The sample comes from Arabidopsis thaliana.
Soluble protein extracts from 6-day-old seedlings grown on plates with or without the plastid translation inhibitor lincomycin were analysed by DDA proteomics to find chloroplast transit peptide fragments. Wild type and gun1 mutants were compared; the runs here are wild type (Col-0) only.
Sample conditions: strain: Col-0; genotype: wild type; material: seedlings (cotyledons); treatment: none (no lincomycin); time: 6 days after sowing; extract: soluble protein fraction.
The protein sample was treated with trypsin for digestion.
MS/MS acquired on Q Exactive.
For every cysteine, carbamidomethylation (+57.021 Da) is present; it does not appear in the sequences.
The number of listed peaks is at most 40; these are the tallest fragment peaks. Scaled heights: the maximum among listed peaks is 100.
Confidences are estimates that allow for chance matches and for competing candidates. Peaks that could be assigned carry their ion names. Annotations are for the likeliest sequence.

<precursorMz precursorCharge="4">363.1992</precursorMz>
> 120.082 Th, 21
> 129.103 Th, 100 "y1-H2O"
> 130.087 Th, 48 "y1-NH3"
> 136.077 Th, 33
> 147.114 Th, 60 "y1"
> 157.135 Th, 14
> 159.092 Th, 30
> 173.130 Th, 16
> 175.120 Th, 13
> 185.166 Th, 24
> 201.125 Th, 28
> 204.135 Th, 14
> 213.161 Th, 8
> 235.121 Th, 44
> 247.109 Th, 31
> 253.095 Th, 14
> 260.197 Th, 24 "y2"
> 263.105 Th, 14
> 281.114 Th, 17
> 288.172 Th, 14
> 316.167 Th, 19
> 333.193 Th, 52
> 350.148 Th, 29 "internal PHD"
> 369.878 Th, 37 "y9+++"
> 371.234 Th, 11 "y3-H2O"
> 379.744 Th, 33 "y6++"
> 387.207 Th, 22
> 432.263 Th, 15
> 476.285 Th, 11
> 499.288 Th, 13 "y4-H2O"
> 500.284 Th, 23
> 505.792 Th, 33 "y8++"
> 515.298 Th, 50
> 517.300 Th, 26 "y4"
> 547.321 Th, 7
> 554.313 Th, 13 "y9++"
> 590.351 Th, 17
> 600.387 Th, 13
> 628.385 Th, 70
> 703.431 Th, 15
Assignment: NDIPHDLKQEIK [near certain]
Chemical formula: C63H104N18O21
Precursor error: +3.7 ppm
Share of listed intensity explained: 40%
Bonds covered: 6 of 11
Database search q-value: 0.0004
Residues whose order the peaks leave open: N1-I3, H5-D6, L7-K8, Q9-E10